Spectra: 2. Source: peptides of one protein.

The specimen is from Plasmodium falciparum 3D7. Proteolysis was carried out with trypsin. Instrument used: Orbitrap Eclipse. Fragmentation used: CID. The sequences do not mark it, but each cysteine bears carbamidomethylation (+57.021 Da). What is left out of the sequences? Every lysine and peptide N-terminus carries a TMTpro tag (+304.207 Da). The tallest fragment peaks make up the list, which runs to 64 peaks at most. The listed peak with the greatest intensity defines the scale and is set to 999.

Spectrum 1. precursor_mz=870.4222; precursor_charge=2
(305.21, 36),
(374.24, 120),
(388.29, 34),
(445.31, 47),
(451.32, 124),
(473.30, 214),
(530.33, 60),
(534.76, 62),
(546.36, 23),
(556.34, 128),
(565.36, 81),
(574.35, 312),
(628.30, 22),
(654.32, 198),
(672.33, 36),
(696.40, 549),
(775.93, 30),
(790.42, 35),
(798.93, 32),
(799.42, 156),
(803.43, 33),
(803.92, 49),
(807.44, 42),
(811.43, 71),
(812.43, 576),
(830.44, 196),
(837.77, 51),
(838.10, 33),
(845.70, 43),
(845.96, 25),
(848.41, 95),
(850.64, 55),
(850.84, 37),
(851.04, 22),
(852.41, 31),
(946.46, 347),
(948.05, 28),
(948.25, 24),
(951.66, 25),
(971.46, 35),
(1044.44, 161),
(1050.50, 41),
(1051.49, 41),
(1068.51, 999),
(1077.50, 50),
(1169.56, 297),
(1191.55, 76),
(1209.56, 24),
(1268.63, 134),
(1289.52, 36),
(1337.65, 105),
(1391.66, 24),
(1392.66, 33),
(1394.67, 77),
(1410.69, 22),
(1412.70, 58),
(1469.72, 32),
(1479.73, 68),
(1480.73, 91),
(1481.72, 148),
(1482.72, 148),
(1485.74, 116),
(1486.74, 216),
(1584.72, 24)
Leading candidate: S[+79.9663]VTPCDMNK, high, 99%
Fragment ions: y(1) = 451.32; y(2) = 565.36; y(3) = 696.40; y(4) = 811.43; y(5) = 971.46; y(6) = 1068.51; y(6) 2+ = 534.76; y(7) = 1169.56; y(8) = 1268.63; b(3) = 672.33; b(6) = 1044.44; b(8) = 1289.52; y(6)-H2O = 1050.50; y(6)-NH3 = 1051.49; b(2)-H3PO4 = 473.30; b(3)-H3PO4 = 574.35; b(3)-H2O = 654.32; b(6)-H3PO4 = 946.46; b(7)-H3PO4 = 1077.50; b(8)-H3PO4 = 1191.55; tag ion = 305.21

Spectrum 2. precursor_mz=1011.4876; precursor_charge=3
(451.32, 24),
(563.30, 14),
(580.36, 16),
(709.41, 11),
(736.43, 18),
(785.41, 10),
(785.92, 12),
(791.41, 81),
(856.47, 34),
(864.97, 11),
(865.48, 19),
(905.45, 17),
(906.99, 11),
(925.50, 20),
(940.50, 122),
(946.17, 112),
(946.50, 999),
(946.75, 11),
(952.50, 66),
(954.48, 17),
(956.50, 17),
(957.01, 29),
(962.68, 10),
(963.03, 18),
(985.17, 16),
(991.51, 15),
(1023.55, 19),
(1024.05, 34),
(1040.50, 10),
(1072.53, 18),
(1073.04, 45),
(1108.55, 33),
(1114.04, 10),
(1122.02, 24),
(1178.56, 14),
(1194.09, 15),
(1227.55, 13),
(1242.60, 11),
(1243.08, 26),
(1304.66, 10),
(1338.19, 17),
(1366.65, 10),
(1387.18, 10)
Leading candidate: EEIDYAT[+79.9663]QENKS[+79.9663]FEEK, high, 99%
Fragment ions: y(1) = 451.32; y(2) = 580.36; y(3) = 709.41; y(4) = 856.47; y(7) 2+ = 785.41; b(2) = 563.30; b(4) = 791.41; b(5) = 954.48; y(5)-H3PO4 = 925.50; y(7)-H3PO4 2+ = 736.43; y(9)-H3PO4 2+ = 864.97; y(9)-NH3 2+ = 905.45; y(12)-H3PO4 2+ = 1072.53; b(7)-H3PO4 = 1108.55; b(11)-H3PO4 2+ = 956.50; y(7) 2+ 13C = 785.92; y(9)-H3PO4 2+ 13C = 865.48; b(11)-H3PO4 2+ 13C = 957.01; y(12)-H3PO4 2+ 13C = 1073.04

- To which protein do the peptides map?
  Glideosome-associated protein 45 (GAP45, Q8I5I8).

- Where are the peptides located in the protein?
  EEIDYATQENKSFEEK (78-93), SVTPCDMNK (156-164).

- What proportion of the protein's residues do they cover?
  Sequence coverage is 12% (25 of 204 residues).